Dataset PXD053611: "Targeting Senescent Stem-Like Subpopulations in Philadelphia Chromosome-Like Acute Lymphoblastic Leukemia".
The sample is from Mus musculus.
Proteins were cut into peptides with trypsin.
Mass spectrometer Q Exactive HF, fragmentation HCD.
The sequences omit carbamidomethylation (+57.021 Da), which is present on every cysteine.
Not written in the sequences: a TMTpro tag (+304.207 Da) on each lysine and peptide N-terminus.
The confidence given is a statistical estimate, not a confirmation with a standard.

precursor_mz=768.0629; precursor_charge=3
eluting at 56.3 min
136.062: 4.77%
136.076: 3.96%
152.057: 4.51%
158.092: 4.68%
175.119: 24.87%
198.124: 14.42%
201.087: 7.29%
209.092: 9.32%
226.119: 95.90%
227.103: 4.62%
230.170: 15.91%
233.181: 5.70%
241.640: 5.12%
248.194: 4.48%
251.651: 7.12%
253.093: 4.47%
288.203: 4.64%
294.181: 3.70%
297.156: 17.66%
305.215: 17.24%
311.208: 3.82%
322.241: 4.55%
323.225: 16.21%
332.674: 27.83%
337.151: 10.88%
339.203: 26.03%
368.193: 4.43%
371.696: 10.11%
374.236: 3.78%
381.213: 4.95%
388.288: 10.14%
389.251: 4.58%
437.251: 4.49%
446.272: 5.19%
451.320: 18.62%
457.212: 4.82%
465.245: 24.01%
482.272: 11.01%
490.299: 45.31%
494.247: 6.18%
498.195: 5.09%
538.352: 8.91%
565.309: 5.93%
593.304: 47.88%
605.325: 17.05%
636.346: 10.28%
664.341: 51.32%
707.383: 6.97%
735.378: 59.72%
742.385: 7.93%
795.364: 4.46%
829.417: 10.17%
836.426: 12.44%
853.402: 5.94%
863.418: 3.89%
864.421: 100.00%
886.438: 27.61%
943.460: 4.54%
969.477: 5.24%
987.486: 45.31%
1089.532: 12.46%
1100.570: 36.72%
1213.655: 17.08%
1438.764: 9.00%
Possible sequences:
* CQAAEPQIITGSHDTTIR: 0.99
Modified residues: only the fixed ones | Calculated mass: 2301.1708 Da | Share of listed intensity explained: 78% | Bond coverage: 16 of 17 | Precursor neutral mass: 2301.167 Da | Order not fixed by the main ion series: P6-Q7
Matched peaks: 158.09 -> y1-NH3, 175.12 -> y1, 198.12 -> int PQ-CO, 201.09 -> int AE, 209.09 -> int EP-H2O, 226.12 -> int PQ, 227.10 -> int EP, 253.09 -> int HD, 288.20 -> y2, 305.22 -> cleaved tag, 339.20 -> int PQI, 371.70 -> y6++, 389.25 -> y3, 437.25 -> a1, 465.25 -> b1, 490.30 -> y4, 494.25 -> y9++, 565.31 -> a2, 593.30 -> b2, 605.33 -> y5, 636.35 -> a3, 664.34 -> b3, 707.38 -> a4, 735.38 -> b4, 742.39 -> y6, 829.42 -> y7, 836.43 -> a5, 864.42 -> b5, 886.44 -> y8, 943.46 -> b6-H2O, 969.48 -> y9-H2O, 987.49 -> y9, 1089.53 -> b7, 1100.57 -> y10, 1213.66 -> y11, 1438.76 -> y13